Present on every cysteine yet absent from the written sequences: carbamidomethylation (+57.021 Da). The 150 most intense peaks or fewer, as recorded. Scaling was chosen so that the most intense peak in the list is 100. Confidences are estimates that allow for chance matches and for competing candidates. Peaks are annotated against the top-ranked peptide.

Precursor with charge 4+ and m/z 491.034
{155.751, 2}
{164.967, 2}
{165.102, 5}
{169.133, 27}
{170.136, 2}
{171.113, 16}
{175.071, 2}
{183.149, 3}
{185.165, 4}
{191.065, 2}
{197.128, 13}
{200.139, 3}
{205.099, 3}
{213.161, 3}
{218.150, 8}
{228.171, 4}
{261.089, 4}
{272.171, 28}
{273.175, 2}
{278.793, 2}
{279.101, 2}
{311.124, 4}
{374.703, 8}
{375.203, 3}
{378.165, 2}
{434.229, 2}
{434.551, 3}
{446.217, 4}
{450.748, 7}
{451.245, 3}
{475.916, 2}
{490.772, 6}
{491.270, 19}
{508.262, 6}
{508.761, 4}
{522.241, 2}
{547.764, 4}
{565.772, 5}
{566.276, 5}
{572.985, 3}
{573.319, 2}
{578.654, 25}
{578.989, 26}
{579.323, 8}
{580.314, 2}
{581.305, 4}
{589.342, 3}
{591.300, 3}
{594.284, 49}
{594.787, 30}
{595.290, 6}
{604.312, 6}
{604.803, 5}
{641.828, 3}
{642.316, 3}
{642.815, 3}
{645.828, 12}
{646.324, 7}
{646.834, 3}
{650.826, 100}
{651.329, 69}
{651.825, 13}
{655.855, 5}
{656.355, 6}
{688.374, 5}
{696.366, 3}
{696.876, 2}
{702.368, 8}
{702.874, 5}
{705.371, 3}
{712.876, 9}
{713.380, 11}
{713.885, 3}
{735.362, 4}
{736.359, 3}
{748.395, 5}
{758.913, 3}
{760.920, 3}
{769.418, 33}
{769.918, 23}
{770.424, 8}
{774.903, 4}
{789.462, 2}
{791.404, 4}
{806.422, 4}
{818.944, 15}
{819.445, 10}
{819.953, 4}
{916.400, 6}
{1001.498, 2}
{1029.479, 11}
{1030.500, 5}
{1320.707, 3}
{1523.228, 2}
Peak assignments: 218.150 (y2), 655.855 (y11(2+)), 712.876 (y12(2+)), 769.418 (y13(2+)), 818.944 (y14(2+)), 578.654 (y15(3+)), 228.171 (b2), 200.139 (y2-H2O), 578.989 (y15(3+) M+1), 579.323 (y15(3+) M+2), 656.355 (y11(2+) M+1), 713.380 (y12(2+) M+1), 713.885 (y12(2+) M+2), 769.918 (y13(2+) M+1), 770.424 (y13(2+) M+2), 819.445 (y14(2+) M+1), 819.953 (y14(2+) M+2)
Likeliest peptide: VKPVLNSIRHEDELIAK (0.90)
Mods: none
Chemical formula: C87H149N25O26
Monoisotopic mass: 1960.1106 Da
Intensity explained: 24%
Backbone bonds with an ion: 6 of 16
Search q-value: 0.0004
Neutral mass: 1960.107 Da

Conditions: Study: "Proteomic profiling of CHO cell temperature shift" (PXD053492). The sample was obtained from Cricetulus griseus. The protein sample was treated with trypsin for digestion. The instrument in this experiment was Orbitrap Eclipse; ions were fragmented by HCD.